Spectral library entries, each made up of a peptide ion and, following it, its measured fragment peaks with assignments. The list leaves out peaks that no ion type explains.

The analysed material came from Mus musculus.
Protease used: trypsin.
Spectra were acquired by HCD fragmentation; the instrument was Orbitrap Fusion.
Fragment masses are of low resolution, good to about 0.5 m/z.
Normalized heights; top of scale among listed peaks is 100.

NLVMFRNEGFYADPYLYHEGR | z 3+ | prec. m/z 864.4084
136.1: 37 "imm(Y)"
200.2: 54 "a2"
228.1: 37 "b2"
327.3: 27 "b3"
498.3: 26 "y4"
517.8: 66 "y8^2"
661.4: 39 "y5"
662.4: 18 "y5 iso1"
774.4: 30 "y6"
937.4: 36 "y7"
986.5: 28 "b8-H2O"
1034.5: 100 "y8"
1035.6: 59 "y8 iso1"
1061.6: 39 "b9"
1062.5: 21 "b9 iso1"
1067.6: 22 "y17^2"
1132.9: 38 "y18^2"
1149.6: 32 "y9"
1182.8: 64 "y19^2"
1208.6: 32 "b10"
1209.6: 27 "b10 iso1"
1220.6: 19 "y10"
1424.8: 25 "b12-H2O"
1425.7: 20 "b12-H2O iso1"
Certainty: 99%

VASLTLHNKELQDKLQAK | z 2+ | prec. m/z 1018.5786
129.1: 8 "y1-H2O"
346.3: 10 "y3"
454.3: 8 "b5-H2O"
459.3: 11 "y4"
587.4: 29 "y5"
722.4: 9 "b7"
726.4: 11 "y12^2"
774.2: 12 "y13-H2O^2"
789.4: 10 "b14^2"
836.5: 15 "b8"
890.2: 10 "y15^2"
910.3: 36 "b16^2"
933.7: 17 "y16^2"
943.6: 19 "y8"
945.7: 39 "b17^2"
1009.8: 100 "prec-H2O^2"
1314.7: 14 "y11"
1334.7: 9 "b12"
1335.7: 7 "b12 iso1"
1449.9: 9 "b13"
1451.8: 7 "y12"
Certainty: 99%